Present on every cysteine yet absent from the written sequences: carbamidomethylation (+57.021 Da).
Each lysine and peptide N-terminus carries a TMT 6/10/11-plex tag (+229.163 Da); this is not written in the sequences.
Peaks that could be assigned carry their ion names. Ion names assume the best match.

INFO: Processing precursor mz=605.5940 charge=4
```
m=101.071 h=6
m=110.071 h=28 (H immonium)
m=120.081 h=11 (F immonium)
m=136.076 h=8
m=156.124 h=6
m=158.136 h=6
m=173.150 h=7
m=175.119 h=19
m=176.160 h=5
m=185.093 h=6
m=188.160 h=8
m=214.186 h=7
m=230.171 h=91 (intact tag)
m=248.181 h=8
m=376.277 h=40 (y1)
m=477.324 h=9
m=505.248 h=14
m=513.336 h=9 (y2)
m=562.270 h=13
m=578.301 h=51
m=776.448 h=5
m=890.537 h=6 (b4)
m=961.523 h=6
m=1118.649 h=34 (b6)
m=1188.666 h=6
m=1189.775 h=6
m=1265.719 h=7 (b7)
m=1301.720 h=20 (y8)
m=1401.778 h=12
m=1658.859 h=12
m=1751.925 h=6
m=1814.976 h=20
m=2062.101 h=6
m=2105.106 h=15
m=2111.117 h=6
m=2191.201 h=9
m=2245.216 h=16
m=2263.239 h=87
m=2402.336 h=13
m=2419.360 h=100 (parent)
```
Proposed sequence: SSKELDFLREENHK
Probability correct: 0.90
Next best: n/a
Mods: only the fixed ones; Monoisotopic mass: 2418.3476 Da; Precursor error: -0.3 ppm; Share of listed intensity explained: 47%; Bonds covered: 5 of 13; Species: Homo sapiens

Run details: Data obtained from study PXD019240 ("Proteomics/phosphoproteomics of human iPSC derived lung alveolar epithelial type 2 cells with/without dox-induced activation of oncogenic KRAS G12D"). Sample species: Homo sapiens. Recorded for this sample: strain: iPSC line with NKX2-1 GFP and SFTPC tdTomato reporters; material: iPSC-derived alveolar epithelial type 2 cells; genotype: doxycycline-inducible KRAS G12D in AAVS1; extract: whole proteome; tmt mix: doxycycline vs vehicle. Protease: trypsin. These spectra were measured on Q Exactive HF-X. Fragment m/z values are singly charged equivalents where a charge could be assigned, and as recorded otherwise.